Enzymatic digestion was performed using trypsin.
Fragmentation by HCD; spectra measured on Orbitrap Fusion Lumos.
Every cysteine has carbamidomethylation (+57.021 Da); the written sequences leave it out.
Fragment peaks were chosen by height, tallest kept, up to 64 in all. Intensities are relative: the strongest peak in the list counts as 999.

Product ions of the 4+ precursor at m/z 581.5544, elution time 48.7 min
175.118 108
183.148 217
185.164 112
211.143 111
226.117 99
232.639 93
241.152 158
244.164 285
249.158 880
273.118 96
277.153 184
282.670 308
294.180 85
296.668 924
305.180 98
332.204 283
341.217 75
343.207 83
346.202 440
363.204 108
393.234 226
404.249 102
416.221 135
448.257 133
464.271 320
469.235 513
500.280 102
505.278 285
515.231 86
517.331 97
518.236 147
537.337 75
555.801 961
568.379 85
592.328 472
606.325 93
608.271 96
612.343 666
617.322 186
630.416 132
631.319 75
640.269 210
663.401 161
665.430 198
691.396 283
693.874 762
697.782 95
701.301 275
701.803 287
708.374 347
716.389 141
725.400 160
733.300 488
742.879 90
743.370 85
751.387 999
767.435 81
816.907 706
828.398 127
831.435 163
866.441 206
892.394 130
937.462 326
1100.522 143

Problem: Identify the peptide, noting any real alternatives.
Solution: RVHAQVMDYLTNGIPERPAR
Reliability: 99%

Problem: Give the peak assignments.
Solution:
* 175.118 = y1+
* 183.148 = int IP-CO
* 211.143 = int IP
* 232.639 = b4++
* 249.158 = int YL-CO
* 273.118 = int TNG
* 277.153 = int YL
* 296.668 = b5++
* 343.207 = y3+
* 346.202 = b6++
* 363.204 = y6++
* 393.234 = b3+
* 448.257 = y8++
* 464.271 = b4+
* 469.235 = b8++
* 505.278 = y9++
* 555.801 = y10++
* 592.328 = b5+
* 612.343 = y11++
* 663.401 = a6+
* 691.396 = b6+
* 693.874 = y12++
* 708.374 = y6-NH3+
* 725.400 = y6+
* 742.879 = y13-NH3++
* 751.387 = y13++
* 816.907 = y14++
* 866.441 = y15++
* 937.462 = b8+
* 1100.522 = b9+

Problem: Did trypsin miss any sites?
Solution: After R1; 1 in total.